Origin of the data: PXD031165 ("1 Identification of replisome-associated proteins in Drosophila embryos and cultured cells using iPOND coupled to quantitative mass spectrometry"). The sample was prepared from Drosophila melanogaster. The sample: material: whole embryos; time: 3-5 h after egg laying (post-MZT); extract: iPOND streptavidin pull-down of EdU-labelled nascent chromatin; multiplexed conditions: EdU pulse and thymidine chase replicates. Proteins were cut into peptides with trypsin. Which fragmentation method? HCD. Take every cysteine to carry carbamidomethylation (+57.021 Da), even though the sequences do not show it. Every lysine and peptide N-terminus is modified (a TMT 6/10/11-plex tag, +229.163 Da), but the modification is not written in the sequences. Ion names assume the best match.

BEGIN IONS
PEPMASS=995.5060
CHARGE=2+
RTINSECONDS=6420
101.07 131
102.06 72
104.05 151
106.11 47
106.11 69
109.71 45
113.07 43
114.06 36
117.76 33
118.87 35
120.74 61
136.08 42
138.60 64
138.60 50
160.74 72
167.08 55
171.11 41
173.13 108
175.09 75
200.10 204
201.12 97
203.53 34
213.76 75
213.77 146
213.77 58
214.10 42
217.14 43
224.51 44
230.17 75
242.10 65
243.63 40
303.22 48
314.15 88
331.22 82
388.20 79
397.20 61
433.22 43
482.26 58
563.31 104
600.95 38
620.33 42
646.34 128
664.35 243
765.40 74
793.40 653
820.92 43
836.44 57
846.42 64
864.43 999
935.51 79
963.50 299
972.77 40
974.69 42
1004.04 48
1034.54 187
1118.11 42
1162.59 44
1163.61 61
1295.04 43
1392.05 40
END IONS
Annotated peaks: 101.07 immonium Q, 102.06 immonium E, 104.05 immonium M, 136.08 immonium Y, 171.11 int(AV), 173.13 int(LS-CO), 200.10 int(AQ), 201.12 int(LS), 230.17 whole tag, 303.22 a1, 331.22 b1, 563.31 b3, 646.34 b4-H2O, 664.35 b4, 765.40 a5, 793.40 b5, 836.44 a6, 846.42 b6-H2O, 864.43 b6, 935.51 a7, 963.50 b7, 1034.54 b8, 1162.59 b9, 1163.61 b9 iso1
Assignment: TMTTEAVAQMLSIAMY
Assignment confidence: 90%
Mods: only the fixed ones; Chemical formula: C83[13C]4H145N18[15N]O27S3; Precursor mass error: +7.6 ppm; Share of listed intensity explained: 68%; Cleavages seen: 8 of 15; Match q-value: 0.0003; Source protein: Proteasome subunit beta type-1 (Prosbeta6, P40304); Protein's organism: Drosophila melanogaster; Residues whose order the peaks leave open: M2-T3, M10-Y16